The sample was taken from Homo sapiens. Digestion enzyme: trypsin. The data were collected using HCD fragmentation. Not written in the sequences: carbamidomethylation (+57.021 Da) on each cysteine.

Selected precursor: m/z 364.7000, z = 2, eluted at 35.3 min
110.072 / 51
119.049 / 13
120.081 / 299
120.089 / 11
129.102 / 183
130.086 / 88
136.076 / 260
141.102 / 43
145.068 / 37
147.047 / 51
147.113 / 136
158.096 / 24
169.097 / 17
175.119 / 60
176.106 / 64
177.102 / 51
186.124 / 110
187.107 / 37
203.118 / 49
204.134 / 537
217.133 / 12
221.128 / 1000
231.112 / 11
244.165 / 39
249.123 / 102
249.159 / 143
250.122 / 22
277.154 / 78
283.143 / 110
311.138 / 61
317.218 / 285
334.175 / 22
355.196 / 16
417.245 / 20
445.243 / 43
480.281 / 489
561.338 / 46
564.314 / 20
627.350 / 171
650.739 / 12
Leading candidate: TFYLGK (prob. 45%) or TFYIGK (prob. 45%)
The sequence fits with Ile and with Leu.
Precursor neutral mass: 727.385 Da
Peak assignments for the first candidate:
ion	m/z
a(2)	221.128
y(2)	204.134
y(4)	480.281
imm(F)	120.081
y(3)	317.218
imm(Y)	136.076
y(1)-18	129.102
y(5)	627.350
int YL-28	249.159
y(1)	147.113
int FY-28	283.143
y(2)-18	186.124
b(2)	249.123
y(1)-17	130.086
int YL	277.154
int FY	311.138
y(2)-17	187.107
int YLG	334.175
b(2)-18	231.112